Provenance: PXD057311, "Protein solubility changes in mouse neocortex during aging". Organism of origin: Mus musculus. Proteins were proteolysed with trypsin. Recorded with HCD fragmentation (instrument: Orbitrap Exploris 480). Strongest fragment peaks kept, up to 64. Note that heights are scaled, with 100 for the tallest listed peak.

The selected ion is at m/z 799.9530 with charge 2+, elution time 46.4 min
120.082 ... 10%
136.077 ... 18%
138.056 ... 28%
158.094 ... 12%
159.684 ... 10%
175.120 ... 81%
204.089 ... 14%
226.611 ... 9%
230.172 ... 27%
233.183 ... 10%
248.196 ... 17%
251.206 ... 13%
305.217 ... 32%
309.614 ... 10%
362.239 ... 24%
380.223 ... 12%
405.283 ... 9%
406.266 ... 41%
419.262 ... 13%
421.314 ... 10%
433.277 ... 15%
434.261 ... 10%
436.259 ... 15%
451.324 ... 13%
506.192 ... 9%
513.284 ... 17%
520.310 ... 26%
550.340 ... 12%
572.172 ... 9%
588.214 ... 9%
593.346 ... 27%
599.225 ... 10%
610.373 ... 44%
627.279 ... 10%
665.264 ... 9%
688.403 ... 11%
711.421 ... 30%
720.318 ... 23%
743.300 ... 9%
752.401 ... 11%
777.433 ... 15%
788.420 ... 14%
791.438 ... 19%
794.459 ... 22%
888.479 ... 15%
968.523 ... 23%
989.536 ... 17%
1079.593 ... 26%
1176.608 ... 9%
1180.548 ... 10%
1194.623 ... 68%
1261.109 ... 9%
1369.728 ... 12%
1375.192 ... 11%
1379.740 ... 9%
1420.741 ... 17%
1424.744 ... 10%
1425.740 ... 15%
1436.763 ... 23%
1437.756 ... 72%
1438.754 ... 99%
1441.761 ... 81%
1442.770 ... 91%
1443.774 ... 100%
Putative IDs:
* [TMTpro]-GASPAAETPPLQR (prob. 99%)
Modifications: a TMTpro tag on the N-terminus
Formula: C63[13C]7H116N18[15N]2O22
Backbone bonds with an ion: 7 of 12
Species: Mus musculus
Assigned peaks: 158.094 (y1-NH3), 175.120 (y1), 305.217 (whole tag), 362.239 (b1), 405.283 (a2), 433.277 (b2), 436.259 (internal PPLQ), 520.310 (b3), 593.346 (y5-NH3), 610.373 (y5), 688.403 (b5), 711.421 (y6), 791.438 (parent-NH3 2+), 888.479 (b7), 989.536 (b8), 1079.593 (y10)